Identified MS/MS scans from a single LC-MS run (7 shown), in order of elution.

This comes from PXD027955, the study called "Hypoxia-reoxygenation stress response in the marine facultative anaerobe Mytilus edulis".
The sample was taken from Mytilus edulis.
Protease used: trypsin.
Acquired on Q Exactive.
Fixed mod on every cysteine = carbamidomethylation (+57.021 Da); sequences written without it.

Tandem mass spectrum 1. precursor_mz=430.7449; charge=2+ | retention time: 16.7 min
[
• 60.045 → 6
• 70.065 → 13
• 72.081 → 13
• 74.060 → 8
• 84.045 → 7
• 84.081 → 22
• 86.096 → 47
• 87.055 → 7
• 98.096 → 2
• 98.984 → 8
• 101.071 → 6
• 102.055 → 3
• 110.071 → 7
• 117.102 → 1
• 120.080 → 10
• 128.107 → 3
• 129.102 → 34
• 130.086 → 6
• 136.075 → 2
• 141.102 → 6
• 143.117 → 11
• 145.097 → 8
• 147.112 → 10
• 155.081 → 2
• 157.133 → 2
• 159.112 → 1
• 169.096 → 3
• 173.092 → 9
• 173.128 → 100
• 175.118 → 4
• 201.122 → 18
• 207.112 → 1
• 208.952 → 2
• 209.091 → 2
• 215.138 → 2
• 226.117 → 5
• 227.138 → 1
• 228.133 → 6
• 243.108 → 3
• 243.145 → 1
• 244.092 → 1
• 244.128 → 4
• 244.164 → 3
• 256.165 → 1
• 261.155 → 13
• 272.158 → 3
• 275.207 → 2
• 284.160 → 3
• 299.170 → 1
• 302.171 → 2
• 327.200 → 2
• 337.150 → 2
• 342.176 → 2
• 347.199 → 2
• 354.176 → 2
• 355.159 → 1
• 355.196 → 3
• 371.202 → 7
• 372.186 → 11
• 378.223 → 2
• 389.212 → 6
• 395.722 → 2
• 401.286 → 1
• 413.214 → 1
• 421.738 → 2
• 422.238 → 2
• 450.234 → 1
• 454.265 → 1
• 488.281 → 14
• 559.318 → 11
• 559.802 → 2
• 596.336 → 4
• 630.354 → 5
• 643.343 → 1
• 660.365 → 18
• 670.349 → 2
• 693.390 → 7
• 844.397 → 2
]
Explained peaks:
147.112,y1 +K
261.155,y2 +N
389.212,y3 +Q
488.281,y4 +V
559.318,y5 +A
660.365,y6 +T
201.122,b2 +SL
302.171,b3 +T
129.102,y1-H2O
130.086,y1-NH3
243.145,y2-H2O
244.128,y2-NH3
371.202,y3-H2O
372.186,y3-NH3
643.343,y6-NH3
378.223,y7-H2O^2
284.160,b3-H2O
355.196,b4-H2O
454.265,b5-H2O
60.045,a1
173.128,a2
421.738,parent-H2O^2
145.097,internal TA-CO
155.081,internal TA-H2O
173.092,internal TA
215.138,internal LT
228.133,internal VQ
243.108,internal QN
272.158,internal TAV
299.170,internal AVQ
342.176,internal VQN
413.214,internal AVQN
72.081,imm. V
74.060,imm. T
84.045,imm. Q-NH3
84.081,imm. K-NH3
86.096,imm. L/I
87.055,imm. N
101.071,imm. Q
422.238,parent-H2O^2 isotope
Suggested sequence: SLTAVQNK - 0.99
Calculated monoisotopic mass: 859.4763 Da

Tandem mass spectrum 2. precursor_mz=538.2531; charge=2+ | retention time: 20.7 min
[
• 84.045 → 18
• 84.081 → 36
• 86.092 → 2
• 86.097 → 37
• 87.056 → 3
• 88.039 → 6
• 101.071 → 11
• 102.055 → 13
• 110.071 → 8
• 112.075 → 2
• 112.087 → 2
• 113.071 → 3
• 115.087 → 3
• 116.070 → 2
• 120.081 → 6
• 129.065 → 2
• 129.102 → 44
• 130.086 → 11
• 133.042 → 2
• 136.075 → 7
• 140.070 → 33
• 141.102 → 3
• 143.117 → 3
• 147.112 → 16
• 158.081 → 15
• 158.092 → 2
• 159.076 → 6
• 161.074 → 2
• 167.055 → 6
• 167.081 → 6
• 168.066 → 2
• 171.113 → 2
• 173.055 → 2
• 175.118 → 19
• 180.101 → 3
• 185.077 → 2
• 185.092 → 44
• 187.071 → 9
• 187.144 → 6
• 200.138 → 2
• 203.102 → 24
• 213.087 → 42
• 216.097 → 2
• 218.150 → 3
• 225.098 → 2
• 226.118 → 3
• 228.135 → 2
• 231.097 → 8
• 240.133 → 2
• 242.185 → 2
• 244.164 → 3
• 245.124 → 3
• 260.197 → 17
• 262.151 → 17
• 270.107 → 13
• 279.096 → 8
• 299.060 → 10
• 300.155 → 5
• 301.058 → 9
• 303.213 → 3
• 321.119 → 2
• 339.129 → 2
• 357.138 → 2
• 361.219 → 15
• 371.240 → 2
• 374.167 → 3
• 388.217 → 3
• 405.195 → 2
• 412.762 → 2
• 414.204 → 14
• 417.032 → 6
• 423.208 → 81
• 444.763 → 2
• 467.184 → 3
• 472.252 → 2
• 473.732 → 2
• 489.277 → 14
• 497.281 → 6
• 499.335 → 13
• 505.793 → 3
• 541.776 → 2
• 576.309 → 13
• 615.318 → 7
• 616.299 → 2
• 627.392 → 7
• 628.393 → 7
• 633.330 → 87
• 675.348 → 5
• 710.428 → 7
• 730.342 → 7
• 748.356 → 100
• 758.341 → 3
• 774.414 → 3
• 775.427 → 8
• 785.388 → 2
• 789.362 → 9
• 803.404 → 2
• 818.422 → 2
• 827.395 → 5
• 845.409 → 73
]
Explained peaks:
175.118,y1 +R
262.151,y2 +S
361.219,y3 +V
489.277,y4 +Q
576.309,y5 +S
633.330,y6 +G
748.356,y7 +D
845.409,y8 +P
423.208,y8^2
473.732,y9^2 +T
231.097,b2 +ET
158.092,y1-NH3
245.124,y2-NH3
472.252,y4-NH3
615.318,y6-H2O
616.299,y6-NH3
730.342,y7-H2O
827.395,y8-H2O
414.204,y8-H2O^2
213.087,b2-H2O
102.055,a1
203.102,a2
300.155,a3
173.055,internal DG
200.138,internal QV-CO
216.097,internal SQ
228.135,internal QV
270.107,internal PDG
357.138,internal PDGS
84.045,imm. E-H2O
88.039,imm. D
101.071,imm. Q
112.087,imm. R-NH3
Suggested sequence: ETPDGSQVSR - 0.99
Calculated monoisotopic mass: 1074.4942 Da

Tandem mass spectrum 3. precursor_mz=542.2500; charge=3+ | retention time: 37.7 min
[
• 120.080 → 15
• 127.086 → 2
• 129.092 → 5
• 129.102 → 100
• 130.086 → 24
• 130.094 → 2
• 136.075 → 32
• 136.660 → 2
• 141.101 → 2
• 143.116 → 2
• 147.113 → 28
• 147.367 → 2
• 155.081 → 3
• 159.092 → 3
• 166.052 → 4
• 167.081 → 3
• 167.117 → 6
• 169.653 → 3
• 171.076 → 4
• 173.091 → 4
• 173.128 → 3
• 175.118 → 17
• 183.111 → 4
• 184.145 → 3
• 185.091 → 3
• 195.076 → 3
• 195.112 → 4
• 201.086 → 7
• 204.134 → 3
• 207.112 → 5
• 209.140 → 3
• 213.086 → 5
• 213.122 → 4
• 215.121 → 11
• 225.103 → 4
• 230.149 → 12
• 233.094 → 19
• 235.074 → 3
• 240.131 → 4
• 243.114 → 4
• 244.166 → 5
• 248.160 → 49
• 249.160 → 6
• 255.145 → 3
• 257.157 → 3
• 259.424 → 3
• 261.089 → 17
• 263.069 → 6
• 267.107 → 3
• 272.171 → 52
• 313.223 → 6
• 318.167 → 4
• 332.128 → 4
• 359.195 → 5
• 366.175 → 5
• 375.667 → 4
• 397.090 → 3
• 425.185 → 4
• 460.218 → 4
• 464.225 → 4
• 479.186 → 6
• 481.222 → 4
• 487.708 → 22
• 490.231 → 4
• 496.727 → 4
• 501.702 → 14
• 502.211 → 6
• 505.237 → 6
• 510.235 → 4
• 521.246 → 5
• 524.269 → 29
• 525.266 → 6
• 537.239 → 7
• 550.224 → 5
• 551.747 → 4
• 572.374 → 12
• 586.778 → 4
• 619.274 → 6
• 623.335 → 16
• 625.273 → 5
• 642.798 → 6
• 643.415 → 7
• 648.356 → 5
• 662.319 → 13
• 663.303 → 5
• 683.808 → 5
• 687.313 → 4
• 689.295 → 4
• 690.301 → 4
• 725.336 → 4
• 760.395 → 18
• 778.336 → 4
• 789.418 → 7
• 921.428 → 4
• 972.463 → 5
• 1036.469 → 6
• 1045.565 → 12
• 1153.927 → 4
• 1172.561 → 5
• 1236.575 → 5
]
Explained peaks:
147.113,y1 +K
248.160,y2 +T
524.269,y4 +FE
623.335,y5 +V
760.395,y6 +H
1036.469,y8 +M(+15.99)E
460.218,b4
501.702,b8^2
689.295,b11^2 +VFE
129.102,y1-H2O
130.086,y1-NH3
230.149,y2-H2O
359.195,y3-H2O
510.235,y8-NH3^2
1172.561,y10-CH4SO
243.114,b2-NH3
332.128,internal MEA
366.175,internal EHV
120.080,imm. F
Suggested sequence: KMEAEM(+15.99)EHVFETK - 0.99
Calculated monoisotopic mass: 1623.7273 Da

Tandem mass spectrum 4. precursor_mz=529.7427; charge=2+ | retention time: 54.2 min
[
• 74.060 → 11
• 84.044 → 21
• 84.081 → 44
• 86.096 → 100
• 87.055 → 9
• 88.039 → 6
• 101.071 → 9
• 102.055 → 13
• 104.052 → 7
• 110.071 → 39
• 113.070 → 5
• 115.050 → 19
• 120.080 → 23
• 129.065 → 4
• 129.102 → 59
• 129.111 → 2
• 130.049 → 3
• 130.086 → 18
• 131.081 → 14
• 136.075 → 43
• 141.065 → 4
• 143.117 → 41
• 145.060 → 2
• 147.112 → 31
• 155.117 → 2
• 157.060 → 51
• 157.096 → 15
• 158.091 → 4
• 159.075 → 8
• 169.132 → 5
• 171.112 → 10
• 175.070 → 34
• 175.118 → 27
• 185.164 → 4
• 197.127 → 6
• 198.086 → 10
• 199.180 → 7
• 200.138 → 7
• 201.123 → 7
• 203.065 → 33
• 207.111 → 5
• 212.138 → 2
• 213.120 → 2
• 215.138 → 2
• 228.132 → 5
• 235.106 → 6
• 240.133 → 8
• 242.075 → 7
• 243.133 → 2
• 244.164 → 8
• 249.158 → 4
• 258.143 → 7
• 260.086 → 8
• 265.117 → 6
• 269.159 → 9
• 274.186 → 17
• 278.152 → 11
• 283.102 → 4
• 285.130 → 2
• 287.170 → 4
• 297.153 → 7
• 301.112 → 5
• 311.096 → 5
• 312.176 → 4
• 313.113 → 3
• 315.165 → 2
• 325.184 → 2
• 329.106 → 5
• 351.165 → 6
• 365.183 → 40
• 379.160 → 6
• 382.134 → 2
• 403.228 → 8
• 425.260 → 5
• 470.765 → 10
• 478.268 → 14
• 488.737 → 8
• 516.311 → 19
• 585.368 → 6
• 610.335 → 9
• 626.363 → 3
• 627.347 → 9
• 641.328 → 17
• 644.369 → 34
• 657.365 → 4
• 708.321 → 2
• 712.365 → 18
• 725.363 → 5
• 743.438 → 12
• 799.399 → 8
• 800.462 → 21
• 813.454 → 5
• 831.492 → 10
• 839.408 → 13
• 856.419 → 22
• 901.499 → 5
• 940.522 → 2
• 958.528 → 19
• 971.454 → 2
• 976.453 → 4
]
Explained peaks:
147.112,y1 +K
278.152,y2 +M
365.183,y3 +S
478.268,y4 +I
641.328,y5 +Y
712.365,y6 +A
799.399,y7 +S
856.419,y8 +G
971.454,y9 +D
203.065,b2 +SD
260.086,b3 +G
129.102,y1-H2O
130.086,y1-NH3
242.075,b3-H2O
329.106,b4-H2O
175.070,a2
379.160,internal GSAY
84.081,imm. K-NH3
86.096,imm. L/I
88.039,imm. D
104.052,imm. M
136.075,imm. Y
Suggested sequence: SDGSAYISMK - 0.99
Calculated monoisotopic mass: 1057.4750 Da

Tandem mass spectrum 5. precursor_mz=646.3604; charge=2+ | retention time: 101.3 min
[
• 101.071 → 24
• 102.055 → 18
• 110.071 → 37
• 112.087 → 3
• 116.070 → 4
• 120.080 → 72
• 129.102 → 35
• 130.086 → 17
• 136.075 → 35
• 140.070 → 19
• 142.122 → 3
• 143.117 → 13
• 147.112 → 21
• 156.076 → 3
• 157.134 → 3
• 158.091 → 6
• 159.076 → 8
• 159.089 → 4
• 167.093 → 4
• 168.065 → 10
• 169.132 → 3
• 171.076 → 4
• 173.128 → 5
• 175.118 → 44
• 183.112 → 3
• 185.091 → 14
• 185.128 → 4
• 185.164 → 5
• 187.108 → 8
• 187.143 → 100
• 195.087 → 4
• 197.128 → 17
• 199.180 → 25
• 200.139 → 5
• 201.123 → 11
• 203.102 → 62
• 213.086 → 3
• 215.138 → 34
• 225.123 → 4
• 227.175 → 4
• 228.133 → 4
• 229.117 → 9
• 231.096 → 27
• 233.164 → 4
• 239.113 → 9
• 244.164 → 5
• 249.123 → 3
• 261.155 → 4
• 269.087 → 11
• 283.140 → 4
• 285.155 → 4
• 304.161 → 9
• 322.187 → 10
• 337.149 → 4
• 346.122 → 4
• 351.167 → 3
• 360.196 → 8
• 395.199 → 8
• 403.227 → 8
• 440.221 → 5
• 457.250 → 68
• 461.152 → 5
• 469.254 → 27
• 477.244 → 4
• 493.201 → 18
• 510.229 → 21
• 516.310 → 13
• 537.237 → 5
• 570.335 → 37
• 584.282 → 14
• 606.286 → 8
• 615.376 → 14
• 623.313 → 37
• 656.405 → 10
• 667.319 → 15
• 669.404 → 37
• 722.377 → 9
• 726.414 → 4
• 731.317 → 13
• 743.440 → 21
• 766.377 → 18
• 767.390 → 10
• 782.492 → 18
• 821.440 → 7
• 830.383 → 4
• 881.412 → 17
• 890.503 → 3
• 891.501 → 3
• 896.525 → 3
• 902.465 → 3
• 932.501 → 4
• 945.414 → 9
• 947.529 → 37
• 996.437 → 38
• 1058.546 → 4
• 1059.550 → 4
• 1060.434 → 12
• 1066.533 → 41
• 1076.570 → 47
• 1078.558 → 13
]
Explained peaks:
175.118,y1 +R
360.196,y4 +GGA
457.250,y5 +P
570.335,y6 +I
669.404,y7 +V
782.492,y8 +L
896.525,y9 +N
225.123,b2 +(-17.03)-QI
510.229,b5 +GNN
623.313,b6 +L
722.377,b7 +V
158.091,y1-NH3
440.221,y5-NH3
493.201,b5-NH3
606.286,b6-NH3
197.128,a2
283.140,internal PGGA
285.155,internal IGN
101.071,imm. Q
112.087,imm. R-NH3
Suggested sequence: (-17.03)-QIGNNLVIPGGAR - 0.99
Calculated monoisotopic mass: 1290.7044 Da
Apparently also in the isolation window: TEDDVM(+15.99)DFFR, charge 2, m/z 645.77; its peaks: b2 231.096, y2 322.187, b3 346.122, b4 461.152, y3 469.254, y4 584.282, y5 731.317, y6 830.383, y7 945.414, y8 1060.434

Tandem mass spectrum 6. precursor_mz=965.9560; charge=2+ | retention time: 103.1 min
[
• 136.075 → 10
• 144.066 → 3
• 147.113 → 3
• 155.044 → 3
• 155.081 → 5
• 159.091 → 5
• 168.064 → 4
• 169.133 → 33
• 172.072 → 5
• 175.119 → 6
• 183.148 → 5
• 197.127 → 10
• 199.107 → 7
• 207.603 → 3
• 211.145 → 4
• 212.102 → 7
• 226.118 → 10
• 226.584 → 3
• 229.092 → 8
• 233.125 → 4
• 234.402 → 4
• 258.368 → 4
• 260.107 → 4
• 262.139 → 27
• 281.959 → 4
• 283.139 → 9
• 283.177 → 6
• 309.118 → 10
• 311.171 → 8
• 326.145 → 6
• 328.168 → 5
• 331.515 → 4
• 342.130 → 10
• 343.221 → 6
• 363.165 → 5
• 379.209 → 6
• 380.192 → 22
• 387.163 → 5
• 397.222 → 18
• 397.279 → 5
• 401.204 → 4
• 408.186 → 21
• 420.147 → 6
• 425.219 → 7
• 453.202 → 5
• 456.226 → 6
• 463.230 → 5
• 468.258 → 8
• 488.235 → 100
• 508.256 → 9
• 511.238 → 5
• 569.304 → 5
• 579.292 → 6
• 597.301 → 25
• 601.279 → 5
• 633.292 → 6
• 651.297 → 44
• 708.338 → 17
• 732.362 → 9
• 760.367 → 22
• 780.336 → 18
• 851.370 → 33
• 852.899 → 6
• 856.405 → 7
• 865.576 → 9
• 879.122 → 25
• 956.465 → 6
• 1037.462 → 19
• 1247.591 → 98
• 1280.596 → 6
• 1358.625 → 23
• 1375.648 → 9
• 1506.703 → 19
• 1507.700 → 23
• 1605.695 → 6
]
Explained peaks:
147.113,y1 +K
262.139,y2 +D
488.235,y4 +PE
651.297,y5 +Y
780.336,y6 +E
851.370,y7 +A
1037.462,y8 +W
1247.591,y10 +PL
1375.648,y11 +Q
1506.703,y12 +M
172.072,b2 +NG
229.092,b3 +G
326.145,b4 +P
425.219,b5 +V
1280.596,b12
633.292,y5-H2O
1358.625,y11-NH3
155.044,b2-NH3
309.118,b4-NH3
408.186,b5-NH3
155.081,internal GP
169.133,internal PV-CO
183.148,internal PL-CO
197.127,internal PV
211.145,internal PL
212.102,internal GGP
226.118,internal QP
260.107,internal MQ
311.171,internal GGPV
328.168,internal PVM
342.130,internal PED
387.163,internal WAE
397.222,internal PLW
456.226,internal PVMQ
468.258,internal PLWA
597.301,internal PLWAE
760.367,internal PLWAEY
136.075,imm. Y
159.091,imm. W
1507.700,y12 isotope
Suggested sequence: NGGPVMQPLWAEYPEDK - 0.99
Calculated monoisotopic mass: 1929.8931 Da

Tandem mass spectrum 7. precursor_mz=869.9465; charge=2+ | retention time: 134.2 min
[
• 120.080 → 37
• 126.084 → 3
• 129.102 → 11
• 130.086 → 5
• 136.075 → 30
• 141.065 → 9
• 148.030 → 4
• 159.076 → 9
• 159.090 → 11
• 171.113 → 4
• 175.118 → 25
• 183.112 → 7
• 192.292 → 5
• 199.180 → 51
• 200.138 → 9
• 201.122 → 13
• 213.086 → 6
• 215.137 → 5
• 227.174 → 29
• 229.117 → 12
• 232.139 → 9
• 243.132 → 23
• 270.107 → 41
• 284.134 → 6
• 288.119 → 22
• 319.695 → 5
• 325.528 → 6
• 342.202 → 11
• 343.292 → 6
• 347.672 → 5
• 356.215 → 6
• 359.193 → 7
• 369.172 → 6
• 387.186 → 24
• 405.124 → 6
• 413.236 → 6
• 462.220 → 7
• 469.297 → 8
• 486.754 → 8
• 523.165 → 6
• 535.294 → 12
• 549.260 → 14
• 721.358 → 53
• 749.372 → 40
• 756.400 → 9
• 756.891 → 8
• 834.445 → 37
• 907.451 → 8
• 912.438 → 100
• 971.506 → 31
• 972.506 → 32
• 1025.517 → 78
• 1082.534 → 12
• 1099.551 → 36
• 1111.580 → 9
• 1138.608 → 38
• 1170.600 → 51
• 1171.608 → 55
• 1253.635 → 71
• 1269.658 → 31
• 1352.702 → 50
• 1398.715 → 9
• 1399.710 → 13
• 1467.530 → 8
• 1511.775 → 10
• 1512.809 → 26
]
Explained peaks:
175.118,y1 +R
232.139,y2 +G
549.260,y5 +STE
749.372,y7 +TV
912.438,y8 +Y
1025.517,y9 +I
1138.608,y10 +L
1253.635,y11 +D
1352.702,y12 +V
159.076,b2 +GT
288.119,b3 +E
387.186,b4 +V
141.065,b2-H2O
270.107,b3-H2O
369.172,b4-H2O
972.506,b9-H2O
359.193,a4
183.112,internal TV-H2O
201.122,internal TV
229.117,internal EV
342.202,internal DLI
136.075,imm. Y
Suggested sequence: GTEVVDLIYTVSTEGR - 0.99
Calculated monoisotopic mass: 1737.8785 Da
Apparently also in the isolation window: LILEVAQHLGENFVR, charge 2, m/z 869.49; its peaks: b2 227.174, b4 469.297, y4 535.294, y6 721.358, y7 834.445, y8 971.506, y10 1170.600, y11 1269.658, y12 1398.715